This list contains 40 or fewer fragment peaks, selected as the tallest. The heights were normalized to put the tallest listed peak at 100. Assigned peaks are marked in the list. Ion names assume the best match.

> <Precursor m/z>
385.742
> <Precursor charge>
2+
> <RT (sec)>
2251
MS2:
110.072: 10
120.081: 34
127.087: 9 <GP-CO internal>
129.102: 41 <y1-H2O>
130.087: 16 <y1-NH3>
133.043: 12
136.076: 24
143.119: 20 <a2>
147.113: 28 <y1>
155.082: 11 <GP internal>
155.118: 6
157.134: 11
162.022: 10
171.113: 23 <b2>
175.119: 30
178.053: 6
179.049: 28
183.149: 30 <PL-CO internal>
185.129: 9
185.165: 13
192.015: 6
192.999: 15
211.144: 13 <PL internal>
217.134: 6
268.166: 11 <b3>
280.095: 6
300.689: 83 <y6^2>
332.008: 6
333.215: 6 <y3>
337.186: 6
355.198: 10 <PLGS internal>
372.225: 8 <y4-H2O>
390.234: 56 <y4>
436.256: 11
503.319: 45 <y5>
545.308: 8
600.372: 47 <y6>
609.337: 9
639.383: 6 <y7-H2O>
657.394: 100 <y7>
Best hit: LGPLGSVK (secure)
Chemical formula: C35H63N9O10
Monoisotopic mass: 769.4698 Da
Bond coverage: 6 of 7
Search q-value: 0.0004

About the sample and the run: Enzymatic digestion was performed using trypsin. These are HCD spectra acquired on Q Exactive.